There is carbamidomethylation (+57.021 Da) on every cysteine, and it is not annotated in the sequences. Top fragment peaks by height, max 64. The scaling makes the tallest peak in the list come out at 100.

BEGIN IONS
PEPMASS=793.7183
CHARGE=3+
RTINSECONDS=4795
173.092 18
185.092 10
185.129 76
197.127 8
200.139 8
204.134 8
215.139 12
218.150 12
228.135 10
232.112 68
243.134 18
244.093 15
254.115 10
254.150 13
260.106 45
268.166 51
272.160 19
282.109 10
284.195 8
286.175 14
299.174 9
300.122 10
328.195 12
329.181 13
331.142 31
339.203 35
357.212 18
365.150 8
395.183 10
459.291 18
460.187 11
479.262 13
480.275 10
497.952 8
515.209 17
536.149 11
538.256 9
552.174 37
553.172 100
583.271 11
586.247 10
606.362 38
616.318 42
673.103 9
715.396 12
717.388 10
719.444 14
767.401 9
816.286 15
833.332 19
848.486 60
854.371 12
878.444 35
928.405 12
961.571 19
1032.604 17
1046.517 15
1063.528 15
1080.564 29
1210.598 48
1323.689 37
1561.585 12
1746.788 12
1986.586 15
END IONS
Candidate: CVAEGANMPSSNEAIELFLQAK [high]
PTMs: only the fixed ones
Mass error: +3.5 ppm
Bond coverage: 11 of 21
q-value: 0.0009
Protein match: NADP-specific glutamate dehydrogenase (gdhA, Q9ZKD8)
Organism: Helicobacter pylori
Neutral mass: 2378.133 Da
Matched peaks:
200.139  y2-H2O
218.150  y2
232.112  a2
260.106  b2
328.195  y3-H2O
329.181  y3-NH3
331.142  b3
459.291  y4
460.187  b4
515.209  PSSNE internal
586.247  PSSNEA internal
606.362  y5
719.444  y6
816.286  b8-NH3
833.332  b8
848.486  y7
961.571  y8
1032.604  y9

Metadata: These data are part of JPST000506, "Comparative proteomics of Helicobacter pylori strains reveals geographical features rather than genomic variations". Experimental condition: organism: Helicobacter pylori. The digestion used trypsin.